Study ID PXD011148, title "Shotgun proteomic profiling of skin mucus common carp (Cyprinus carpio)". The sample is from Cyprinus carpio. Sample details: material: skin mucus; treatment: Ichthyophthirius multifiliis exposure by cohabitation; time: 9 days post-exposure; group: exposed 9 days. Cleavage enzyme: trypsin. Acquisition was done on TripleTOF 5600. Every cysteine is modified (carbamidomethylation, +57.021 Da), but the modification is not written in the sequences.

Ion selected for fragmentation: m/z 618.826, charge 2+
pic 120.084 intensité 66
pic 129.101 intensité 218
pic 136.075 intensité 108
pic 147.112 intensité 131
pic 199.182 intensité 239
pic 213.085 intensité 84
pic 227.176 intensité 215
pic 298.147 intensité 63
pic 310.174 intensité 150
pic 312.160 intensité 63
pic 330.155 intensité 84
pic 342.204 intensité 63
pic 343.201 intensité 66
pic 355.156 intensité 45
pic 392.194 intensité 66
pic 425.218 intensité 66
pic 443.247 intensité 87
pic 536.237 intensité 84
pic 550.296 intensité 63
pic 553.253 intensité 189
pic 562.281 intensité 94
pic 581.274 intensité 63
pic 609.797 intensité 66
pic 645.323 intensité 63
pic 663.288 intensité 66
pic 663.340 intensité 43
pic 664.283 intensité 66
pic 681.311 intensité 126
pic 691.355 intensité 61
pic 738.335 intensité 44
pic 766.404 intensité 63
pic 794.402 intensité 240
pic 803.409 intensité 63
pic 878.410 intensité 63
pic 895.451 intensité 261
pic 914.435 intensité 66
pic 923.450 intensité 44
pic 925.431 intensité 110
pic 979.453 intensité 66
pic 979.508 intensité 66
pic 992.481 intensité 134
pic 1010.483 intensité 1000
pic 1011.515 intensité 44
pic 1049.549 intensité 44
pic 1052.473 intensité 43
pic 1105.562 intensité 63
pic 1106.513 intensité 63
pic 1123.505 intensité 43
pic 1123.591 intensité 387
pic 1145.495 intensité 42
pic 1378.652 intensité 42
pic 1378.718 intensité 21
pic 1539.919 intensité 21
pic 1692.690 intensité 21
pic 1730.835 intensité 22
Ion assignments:
147.112 → y1+
310.174 → y2+
553.253 → y4+
681.311 → y5+
794.402 → y6+
895.451 → y7+
1010.483 → y8+
562.281 → y9++
227.176 → b2+
342.204 → b3+
443.247 → b4+
129.101 → y1-H2O+
536.237 → y4-NH3+
664.283 → y5-NH3+
878.410 → y7-NH3+
992.481 → y8-H2O+
1105.562 → y9-H2O+
1106.513 → y9-NH3+
199.182 → a2+
136.075 → Imm-Y
Match: ILDTLQQDYK
Probability: 0.99
Competing matches: nothing close
Share of listed intensity explained: 61% | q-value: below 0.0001 | Precursor neutral mass: 1235.637 Da | Residues the ladder does not order: Q7-D8